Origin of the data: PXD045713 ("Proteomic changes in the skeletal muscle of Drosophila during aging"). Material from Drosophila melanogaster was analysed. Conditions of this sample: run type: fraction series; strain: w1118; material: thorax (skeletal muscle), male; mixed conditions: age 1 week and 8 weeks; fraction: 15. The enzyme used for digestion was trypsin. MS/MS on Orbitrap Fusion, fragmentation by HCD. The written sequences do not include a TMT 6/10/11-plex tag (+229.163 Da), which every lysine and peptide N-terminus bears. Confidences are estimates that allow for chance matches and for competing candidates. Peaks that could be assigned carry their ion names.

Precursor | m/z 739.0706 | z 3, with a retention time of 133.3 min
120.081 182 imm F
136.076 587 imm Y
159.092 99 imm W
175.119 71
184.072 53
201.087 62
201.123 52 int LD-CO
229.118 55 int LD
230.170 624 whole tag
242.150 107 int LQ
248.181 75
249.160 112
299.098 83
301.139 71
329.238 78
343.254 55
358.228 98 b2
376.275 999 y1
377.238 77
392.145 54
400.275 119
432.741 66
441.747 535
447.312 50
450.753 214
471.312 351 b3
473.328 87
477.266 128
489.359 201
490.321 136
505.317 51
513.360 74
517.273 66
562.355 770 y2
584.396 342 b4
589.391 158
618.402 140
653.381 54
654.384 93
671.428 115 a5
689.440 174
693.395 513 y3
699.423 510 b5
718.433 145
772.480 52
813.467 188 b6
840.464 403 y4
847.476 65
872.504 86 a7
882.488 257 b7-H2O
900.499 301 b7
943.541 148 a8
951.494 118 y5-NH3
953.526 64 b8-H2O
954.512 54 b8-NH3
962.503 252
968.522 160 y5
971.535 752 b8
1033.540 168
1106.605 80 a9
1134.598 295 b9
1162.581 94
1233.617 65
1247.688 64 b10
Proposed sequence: GALLDNSAYLQFMWK - 0.99
Mods: only the fixed ones
Elemental formula: C98[13C]8H161N21[15N]2O26S
Theoretical neutral mass: 2214.1913 Da
Explained intensity: 68%
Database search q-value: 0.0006
Taxon: Drosophila melanogaster
Measured neutral mass: 2214.190 Da